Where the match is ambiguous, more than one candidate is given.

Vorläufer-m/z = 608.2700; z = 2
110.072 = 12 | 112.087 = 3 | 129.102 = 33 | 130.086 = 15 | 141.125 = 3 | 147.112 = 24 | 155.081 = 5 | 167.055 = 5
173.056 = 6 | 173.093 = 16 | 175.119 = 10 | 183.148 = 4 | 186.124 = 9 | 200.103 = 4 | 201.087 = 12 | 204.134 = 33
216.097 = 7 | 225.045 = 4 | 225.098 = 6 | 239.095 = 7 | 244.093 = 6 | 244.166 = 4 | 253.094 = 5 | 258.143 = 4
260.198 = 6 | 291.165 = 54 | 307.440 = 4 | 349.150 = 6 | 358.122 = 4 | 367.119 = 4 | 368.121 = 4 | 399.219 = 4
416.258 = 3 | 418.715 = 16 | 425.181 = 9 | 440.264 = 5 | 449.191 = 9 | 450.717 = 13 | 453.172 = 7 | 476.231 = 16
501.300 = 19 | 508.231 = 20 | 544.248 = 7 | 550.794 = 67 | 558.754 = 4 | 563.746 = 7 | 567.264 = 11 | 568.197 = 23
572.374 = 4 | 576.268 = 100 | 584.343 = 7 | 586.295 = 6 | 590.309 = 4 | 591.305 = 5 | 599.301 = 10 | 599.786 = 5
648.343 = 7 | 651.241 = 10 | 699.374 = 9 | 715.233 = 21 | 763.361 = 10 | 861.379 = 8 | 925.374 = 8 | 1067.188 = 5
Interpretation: AEDHDM[+15.9949]PISGK (very strong)
Mods: oxidation on M6; Chemical formula: C49H78N14O20S; Precursor mass error: +1.4 ppm; Explained intensity: 63%; Backbone bonds with an ion: 8 of 10; Order not shown by the fragments: A1-E2, P7-I8
Fragment matches: Imm-H at 110.07 | y1-H2O at 129.10 | y1-NH3 at 130.09 | y1 at 147.11 | a2 at 173.09 | y2-H2O at 186.12 | b2 at 201.09 | y2 at 204.13 | internal-ISG at 258.14 | y3 at 291.17 | b6++ at 358.12 | internal-DHD at 368.12 | y8-CH4SO++ at 418.72 | y8++ at 450.72 | b4 at 453.17 | y9-CH4SO++ at 476.23 | y5 at 501.30 | y9++ at 508.23 | y10-H2O++ at 563.75 | b5 at 568.20 | parent-CH4SO++ at 576.27 | y6-CH4SO at 584.34 | y6 at 648.34 | b6 at 715.23 | y7 at 763.36 | b8 at 925.37

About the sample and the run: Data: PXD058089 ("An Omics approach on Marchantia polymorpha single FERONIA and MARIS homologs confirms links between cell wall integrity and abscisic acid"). The sample comes from Marchantia polymorpha. Experimental condition: run type: fraction series; material: thallus with rhizoids; pooled conditions: Tak-1, Tak-2, Mpfer-1, Mpmri-1; extract: strong cation exchange fractionation; fraction: SCX fraction 5. Protein cleavage by trypsin. Recorded with HCD fragmentation (instrument: Q Exactive Plus).